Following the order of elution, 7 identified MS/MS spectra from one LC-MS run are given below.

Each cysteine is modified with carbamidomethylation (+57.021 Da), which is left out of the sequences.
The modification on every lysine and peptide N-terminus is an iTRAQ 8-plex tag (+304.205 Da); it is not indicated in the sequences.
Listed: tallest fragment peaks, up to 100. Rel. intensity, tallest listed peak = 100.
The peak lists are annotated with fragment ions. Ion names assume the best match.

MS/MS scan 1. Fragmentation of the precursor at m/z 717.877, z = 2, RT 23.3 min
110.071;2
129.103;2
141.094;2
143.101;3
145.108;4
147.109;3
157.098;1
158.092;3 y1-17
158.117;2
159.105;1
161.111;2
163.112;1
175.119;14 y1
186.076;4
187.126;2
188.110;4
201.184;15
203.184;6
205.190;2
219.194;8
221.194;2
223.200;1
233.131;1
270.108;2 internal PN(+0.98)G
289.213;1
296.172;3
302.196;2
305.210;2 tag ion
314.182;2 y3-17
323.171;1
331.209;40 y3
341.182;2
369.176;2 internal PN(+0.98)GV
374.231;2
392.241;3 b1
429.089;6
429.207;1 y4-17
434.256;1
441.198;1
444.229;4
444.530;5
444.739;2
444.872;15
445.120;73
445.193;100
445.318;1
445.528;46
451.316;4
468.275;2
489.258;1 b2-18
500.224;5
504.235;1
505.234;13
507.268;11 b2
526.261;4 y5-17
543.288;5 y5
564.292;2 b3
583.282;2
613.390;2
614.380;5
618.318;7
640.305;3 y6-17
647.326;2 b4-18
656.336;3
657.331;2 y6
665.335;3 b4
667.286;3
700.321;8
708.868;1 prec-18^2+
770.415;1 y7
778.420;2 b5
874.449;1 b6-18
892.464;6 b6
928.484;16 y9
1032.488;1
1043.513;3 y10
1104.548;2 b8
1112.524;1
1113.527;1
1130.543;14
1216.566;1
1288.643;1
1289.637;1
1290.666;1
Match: SDGTLNPN(+0.98)GVR, probability 0.99
Neutral mass: 1433.739 Da

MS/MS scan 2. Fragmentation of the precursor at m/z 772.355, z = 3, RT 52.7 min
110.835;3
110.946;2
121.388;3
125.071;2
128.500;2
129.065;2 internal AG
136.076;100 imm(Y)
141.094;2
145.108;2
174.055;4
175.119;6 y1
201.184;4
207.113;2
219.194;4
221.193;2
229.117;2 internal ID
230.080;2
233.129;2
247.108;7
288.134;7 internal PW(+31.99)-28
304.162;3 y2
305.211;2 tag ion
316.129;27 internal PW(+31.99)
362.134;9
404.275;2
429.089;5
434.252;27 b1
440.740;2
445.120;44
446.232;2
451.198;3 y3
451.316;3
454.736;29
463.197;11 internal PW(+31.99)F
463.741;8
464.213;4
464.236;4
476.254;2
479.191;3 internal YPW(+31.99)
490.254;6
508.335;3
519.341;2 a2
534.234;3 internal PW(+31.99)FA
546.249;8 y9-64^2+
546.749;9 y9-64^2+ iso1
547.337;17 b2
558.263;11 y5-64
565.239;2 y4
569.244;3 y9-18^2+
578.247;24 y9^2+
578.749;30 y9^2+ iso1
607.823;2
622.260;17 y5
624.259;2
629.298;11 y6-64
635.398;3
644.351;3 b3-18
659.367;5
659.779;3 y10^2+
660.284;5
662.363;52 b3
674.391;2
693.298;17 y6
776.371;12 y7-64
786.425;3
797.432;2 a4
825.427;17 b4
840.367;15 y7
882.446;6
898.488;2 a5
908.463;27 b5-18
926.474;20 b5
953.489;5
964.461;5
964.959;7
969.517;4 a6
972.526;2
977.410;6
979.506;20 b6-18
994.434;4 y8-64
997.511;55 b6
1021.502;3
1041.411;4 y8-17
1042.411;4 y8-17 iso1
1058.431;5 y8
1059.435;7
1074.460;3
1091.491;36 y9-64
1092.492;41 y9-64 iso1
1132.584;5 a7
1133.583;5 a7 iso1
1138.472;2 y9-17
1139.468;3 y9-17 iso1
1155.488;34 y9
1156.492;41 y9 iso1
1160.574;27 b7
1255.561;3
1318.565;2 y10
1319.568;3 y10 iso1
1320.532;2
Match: EIDYTAYPW(+31.99)FAGNM(+15.99)ER, probability 0.90
Neutral mass: 2314.043 Da

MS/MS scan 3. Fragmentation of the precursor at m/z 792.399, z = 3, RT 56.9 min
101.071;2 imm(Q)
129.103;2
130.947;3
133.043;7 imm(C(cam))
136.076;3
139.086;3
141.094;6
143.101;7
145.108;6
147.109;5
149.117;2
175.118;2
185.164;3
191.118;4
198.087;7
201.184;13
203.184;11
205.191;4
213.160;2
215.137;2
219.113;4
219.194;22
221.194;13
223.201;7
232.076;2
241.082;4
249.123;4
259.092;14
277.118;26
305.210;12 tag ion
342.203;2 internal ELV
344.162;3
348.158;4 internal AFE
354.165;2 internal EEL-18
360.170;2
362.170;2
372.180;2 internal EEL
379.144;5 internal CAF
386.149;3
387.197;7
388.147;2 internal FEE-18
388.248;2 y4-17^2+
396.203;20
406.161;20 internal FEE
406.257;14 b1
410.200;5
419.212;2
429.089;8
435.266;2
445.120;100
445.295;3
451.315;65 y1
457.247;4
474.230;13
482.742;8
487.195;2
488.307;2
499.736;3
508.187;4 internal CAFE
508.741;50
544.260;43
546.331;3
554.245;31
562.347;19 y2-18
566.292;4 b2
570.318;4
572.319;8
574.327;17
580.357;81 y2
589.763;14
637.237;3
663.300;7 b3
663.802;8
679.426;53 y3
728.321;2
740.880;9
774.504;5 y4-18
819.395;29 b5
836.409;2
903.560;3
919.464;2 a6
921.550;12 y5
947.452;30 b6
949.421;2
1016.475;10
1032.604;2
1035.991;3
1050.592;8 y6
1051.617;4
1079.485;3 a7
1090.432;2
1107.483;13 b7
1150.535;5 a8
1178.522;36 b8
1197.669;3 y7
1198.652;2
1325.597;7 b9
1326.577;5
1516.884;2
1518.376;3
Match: TCD(-18.01)GVQCAFEELVEK, probability 0.90
Neutral mass: 2374.175 Da

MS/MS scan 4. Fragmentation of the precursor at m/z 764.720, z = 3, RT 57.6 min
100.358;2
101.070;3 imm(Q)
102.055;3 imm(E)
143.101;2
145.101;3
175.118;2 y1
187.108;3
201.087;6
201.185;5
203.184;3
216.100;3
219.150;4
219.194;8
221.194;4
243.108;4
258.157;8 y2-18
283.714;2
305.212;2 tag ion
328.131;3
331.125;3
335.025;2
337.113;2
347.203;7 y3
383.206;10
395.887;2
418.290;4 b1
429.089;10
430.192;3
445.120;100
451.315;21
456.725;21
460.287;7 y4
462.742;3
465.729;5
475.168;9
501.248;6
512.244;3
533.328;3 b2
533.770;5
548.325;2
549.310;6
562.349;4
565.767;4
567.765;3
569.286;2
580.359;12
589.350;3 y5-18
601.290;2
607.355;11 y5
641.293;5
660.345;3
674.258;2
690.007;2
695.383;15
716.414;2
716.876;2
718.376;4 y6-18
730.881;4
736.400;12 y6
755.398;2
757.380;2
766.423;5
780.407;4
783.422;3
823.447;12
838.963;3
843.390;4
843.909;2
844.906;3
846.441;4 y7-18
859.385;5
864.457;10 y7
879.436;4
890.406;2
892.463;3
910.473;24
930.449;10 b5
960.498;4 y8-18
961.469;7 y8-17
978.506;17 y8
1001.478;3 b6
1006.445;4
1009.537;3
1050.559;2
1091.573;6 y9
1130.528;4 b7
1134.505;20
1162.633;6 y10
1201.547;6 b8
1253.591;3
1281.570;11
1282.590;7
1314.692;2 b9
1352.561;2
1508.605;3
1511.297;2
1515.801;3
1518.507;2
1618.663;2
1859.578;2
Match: LDFSM(+31.99)AEALNQEFLATR, probability 0.85; or another sequence or form, probability 0.15
Neutral mass: 2291.138 Da

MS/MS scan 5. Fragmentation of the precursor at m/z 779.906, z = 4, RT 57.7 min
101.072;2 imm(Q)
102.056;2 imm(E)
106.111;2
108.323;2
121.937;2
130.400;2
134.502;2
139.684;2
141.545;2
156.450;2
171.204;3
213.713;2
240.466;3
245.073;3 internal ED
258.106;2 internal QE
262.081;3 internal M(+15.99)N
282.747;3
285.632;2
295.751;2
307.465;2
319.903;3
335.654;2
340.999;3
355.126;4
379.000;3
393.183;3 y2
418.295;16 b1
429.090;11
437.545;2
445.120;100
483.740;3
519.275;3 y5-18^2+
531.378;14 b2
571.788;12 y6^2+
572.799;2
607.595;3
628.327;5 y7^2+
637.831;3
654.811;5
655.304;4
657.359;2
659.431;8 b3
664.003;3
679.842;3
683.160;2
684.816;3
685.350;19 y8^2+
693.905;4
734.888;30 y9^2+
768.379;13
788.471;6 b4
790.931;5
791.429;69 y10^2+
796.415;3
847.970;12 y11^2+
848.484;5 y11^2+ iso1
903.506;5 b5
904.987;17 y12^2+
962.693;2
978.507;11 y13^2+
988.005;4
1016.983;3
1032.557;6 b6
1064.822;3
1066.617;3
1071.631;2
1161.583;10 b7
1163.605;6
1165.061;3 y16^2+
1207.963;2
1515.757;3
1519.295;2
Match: LLQEDEEM(+15.99)NILVNLSKDDW(+31.99)R, probability 0.85; or another sequence or form, probability 0.15
Neutral mass: 3115.595 Da

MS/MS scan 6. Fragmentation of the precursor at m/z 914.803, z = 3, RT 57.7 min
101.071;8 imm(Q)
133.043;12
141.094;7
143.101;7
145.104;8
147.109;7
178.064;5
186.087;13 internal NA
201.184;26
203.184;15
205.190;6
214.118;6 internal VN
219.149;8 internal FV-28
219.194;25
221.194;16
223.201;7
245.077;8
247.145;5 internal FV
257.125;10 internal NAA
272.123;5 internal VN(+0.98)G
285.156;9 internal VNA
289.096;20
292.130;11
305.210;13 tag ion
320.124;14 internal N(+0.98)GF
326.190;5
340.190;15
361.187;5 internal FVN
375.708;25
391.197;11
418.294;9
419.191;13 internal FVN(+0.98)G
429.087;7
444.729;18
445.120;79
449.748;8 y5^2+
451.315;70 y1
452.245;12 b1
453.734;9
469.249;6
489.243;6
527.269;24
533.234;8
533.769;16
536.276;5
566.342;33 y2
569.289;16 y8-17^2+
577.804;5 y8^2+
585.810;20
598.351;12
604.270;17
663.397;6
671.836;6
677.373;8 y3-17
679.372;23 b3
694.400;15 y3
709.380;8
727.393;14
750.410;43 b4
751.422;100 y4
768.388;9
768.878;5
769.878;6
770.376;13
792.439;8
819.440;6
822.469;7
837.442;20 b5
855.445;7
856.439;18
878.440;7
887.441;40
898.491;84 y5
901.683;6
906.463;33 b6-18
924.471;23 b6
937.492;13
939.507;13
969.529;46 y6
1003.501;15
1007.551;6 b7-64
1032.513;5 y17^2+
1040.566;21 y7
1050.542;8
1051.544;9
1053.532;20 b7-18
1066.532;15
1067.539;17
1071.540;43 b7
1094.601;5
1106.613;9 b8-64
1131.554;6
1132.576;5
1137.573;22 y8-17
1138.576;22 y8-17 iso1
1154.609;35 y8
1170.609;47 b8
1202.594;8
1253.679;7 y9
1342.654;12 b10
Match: M(+15.99)NLASSFVN(+0.98)GFVNAAFGQDK, probability 0.90
Neutral mass: 2741.387 Da

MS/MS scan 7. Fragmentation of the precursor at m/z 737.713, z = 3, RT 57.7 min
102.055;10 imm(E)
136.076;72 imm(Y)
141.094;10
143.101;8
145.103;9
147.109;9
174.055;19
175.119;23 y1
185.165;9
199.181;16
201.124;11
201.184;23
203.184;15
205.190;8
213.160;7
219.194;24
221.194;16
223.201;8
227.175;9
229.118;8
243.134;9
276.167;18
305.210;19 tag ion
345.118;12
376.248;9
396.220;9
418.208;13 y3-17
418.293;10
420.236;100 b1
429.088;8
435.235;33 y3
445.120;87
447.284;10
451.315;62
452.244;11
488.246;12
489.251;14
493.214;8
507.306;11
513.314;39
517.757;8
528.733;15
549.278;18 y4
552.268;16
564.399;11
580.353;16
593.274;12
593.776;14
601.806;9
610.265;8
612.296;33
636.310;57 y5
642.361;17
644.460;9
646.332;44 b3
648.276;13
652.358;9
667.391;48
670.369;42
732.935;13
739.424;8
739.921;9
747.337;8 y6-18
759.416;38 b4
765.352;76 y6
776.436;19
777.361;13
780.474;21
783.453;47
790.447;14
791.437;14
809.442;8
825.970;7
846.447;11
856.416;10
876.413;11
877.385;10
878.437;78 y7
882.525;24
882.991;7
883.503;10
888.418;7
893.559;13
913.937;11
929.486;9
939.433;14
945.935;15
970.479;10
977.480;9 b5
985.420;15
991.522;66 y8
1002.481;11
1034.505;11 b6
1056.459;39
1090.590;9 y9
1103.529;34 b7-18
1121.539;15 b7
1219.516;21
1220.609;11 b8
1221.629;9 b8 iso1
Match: DPELW(+31.99)GSVLLESNPYR, probability 0.90
Neutral mass: 2210.117 Da

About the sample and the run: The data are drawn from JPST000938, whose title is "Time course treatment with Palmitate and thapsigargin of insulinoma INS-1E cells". The sample originates from Rattus rattus. Experimental condition: material: INS-1E insulinoma cells; strain: INS-1E. The protease here was trypsin. Precursors were fragmented using HCD; instrument: LTQ Orbitrap Velos.